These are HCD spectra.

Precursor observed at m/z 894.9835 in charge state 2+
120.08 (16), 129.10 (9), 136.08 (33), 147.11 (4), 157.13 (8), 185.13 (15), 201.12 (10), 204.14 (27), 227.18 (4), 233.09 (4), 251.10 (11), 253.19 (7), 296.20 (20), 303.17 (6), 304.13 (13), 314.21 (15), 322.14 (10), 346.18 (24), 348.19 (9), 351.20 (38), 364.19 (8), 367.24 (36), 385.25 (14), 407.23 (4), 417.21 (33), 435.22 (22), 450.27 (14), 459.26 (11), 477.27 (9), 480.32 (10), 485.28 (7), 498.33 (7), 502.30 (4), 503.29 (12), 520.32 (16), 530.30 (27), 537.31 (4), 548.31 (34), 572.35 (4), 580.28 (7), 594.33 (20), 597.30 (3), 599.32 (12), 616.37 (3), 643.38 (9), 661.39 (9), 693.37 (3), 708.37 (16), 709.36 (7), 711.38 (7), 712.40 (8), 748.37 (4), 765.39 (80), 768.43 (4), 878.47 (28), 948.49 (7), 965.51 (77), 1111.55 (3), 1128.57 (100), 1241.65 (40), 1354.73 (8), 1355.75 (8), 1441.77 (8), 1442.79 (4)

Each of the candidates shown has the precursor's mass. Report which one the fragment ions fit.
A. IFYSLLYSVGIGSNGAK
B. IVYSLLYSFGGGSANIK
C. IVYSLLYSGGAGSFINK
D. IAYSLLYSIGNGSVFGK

IAYSLLYSIGNGSVFGK, labeled D. Match counts for b and y ions: 1 for A, 1 for B, 1 for C and 19 for D.

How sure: 0.99
Fragment assignments: 120.08 [Imm-F]; 129.10 [y1-H2O]; 136.08 [Imm-Y]; 147.11 [y1]; 157.13 [a2]; 185.13 [b2]; 201.12 [int. SL]; 204.14 [y2]; 227.18 [int. LL]; 233.09 [int. YS-H2O]; 251.10 [int. YS]; 296.20 [int. SLL-H2O]; 304.13 [int. AYS-H2O]; 314.21 [int. SLL]; 322.14 [int. AYS]; 346.18 [int. YSL-H2O]; 348.19 [b3]; 351.20 [y3]; 364.19 [int. YSL]; 407.23 [a4]; 417.21 [b4-H2O]; 435.22 [b4]; 450.27 [y4]; 477.27 [int. YSLL]; 520.32 [a5]; 530.30 [b5-H2O]; 537.31 [y5]; 548.31 [b5]; 594.33 [y6]; 643.38 [b6-H2O]; 661.39 [b6]; 708.37 [y7]; 748.37 [y8-NH3]; 765.39 [y8]; 878.47 [y9]; 965.51 [y10]; 1111.55 [y11-NH3]; 1128.57 [y11]; 1241.65 [y12]; 1354.73 [y13]; 1355.75 [y13 isotope]; 1441.77 [y14]